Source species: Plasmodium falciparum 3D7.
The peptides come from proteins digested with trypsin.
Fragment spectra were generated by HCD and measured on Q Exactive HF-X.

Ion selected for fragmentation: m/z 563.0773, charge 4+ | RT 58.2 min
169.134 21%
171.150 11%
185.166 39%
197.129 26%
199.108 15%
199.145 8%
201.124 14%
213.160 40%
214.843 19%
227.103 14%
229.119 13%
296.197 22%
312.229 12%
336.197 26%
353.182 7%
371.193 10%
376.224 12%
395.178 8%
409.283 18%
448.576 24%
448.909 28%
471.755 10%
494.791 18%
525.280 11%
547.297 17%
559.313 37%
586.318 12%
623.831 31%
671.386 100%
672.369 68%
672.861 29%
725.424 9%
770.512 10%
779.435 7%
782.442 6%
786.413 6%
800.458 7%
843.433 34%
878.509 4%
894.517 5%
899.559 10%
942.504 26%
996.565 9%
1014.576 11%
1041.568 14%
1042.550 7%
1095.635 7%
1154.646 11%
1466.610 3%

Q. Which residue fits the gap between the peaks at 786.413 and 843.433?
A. The step is 57.020; glycine (G) has residue mass 57.021 and matches it.

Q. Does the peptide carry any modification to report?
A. No, nothing to report.

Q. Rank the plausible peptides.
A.
1. ISKEQITPVVLVVGDPGRVDK (99%)

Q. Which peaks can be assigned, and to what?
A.
- 671.386: y6
- 843.433: y8
- 942.504: y9
- 336.197: y6++
- 296.197: internal PVV
- 409.283: internal PVVL
- 1041.568: y10
- 201.124: b2
- 312.229: internal VVL
- 586.318: b5
- 525.280: internal PGRVD
- 1154.646: y11
- 371.193: internal EQI
- 471.755: y9++
- 725.424: y14++
- 996.565: b9
- 1095.635: b10
- 800.458: b7
- 353.182: internal EQI-H2O
- 782.442: b7-H2O
- 786.413: y7

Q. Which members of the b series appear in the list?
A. b2, b5, b7, b9 and b10.

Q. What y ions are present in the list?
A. y6, y7, y8, y9, y10, y11 and y14.

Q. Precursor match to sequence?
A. Theoretical m/z = 563.0770, thus error = +0.4 ppm.

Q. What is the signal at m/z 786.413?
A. m/z 786.413 is due to y7, that is, the last 7 residues (DPGRVDK), charge 1+.